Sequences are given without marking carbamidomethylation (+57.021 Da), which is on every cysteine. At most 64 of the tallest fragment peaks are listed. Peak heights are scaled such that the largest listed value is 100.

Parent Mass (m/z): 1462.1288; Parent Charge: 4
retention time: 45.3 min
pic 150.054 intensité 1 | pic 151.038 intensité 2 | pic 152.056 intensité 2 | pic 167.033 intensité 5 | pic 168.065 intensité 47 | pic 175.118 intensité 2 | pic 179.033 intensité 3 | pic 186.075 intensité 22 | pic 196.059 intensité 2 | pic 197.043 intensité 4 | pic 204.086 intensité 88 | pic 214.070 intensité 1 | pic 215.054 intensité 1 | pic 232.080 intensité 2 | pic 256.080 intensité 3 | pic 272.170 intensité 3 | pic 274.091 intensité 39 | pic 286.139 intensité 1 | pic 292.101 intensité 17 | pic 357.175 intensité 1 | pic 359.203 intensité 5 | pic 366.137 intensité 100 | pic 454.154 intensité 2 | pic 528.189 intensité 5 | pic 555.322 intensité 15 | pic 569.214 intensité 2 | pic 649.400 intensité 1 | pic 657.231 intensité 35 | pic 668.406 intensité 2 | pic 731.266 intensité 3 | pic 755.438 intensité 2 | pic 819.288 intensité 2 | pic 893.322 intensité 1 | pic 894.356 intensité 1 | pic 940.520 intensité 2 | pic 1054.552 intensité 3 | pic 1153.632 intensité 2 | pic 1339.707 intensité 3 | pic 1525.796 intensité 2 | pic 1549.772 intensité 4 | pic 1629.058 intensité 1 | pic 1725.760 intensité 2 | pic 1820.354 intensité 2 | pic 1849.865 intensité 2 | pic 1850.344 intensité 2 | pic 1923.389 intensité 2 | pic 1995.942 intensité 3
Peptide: none found
Observed mass: 5844.486 Da

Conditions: Protein cleavage by trypsin. MS/MS fragmentation: HCD.